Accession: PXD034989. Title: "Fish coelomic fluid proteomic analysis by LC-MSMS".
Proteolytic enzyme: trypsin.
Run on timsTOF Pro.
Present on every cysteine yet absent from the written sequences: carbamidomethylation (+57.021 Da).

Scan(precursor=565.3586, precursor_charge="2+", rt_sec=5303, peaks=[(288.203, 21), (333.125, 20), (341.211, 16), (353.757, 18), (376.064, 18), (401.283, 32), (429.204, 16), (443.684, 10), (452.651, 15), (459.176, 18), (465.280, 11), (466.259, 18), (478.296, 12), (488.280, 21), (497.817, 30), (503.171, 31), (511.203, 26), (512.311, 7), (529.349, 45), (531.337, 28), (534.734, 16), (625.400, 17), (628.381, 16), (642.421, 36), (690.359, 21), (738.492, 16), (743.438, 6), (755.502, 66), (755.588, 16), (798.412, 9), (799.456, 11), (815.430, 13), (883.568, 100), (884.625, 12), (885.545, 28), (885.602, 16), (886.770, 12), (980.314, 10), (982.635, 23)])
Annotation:
* 288.203 = y2
* 401.283 = y3
* 488.280 = b4
* 512.311 = y4-NH3
* 529.349 = y4
* 625.400 = y5-NH3
* 642.421 = y5
* 738.492 = y6-NH3
* 755.502 = y6
* 883.568 = y7
* 982.635 = y8
Peptide call: FVQLIQLLR (0.99)
Measured neutral mass: 1128.703 Da
Stretches of unproven order: L8-R9